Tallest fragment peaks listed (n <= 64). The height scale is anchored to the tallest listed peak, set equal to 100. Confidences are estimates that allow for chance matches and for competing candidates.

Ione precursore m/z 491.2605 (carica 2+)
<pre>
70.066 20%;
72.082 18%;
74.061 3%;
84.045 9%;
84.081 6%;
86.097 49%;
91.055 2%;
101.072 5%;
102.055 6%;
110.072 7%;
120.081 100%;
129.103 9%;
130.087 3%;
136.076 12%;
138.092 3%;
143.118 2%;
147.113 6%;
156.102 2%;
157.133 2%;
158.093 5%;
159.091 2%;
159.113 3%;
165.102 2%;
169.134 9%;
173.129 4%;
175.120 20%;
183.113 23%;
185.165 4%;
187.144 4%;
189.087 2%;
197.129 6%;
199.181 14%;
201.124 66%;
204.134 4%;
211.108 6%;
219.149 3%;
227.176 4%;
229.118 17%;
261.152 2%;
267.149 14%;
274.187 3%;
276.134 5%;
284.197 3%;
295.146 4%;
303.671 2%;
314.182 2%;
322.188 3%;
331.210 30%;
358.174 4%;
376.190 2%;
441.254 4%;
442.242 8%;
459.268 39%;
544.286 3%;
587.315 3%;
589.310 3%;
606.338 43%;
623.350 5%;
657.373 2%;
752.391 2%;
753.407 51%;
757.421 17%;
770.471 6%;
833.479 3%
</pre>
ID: EVFFQGVR, 99%
PTMs: none
Mass error: -1.5 ppm
Share of listed intensity explained: 64%
Backbone bonds with an ion: 6 of 7
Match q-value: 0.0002
Organism: Sordaria macrospora
Stretches of unproven order: E1-V2
Explained peaks: 120.081 = Imm-F; 201.124 = a2; 753.407 = y6; 606.338 = y5; 459.268 = y4; 331.210 = y3; 175.120 = y1; 72.082 = Imm-V; 229.118 = b2; 267.149 = internal-FF-CO; 84.045 = Imm-E-H2O; 442.242 = y4-NH3; 102.055 = a1; 211.108 = b2-H2O; 101.072 = Imm-Q; 158.093 = y1-NH3; 276.134 = internal-FQ; 358.174 = b3-H2O; 295.146 = internal-FF; 441.254 = y4-H2O; 589.310 = y5-NH3; 274.187 = y2; 303.671 = y5++; 314.182 = y3-NH3; 376.190 = b3

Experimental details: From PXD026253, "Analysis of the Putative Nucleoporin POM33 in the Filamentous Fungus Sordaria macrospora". The sample was obtained from Sordaria macrospora. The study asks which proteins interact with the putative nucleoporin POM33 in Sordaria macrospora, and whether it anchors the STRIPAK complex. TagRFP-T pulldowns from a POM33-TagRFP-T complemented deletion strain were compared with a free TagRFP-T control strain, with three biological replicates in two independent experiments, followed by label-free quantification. Proteolytic enzyme: trypsin. Instrument used: Q Exactive HF. Charge deconvolution was applied to those fragments whose charge was readable.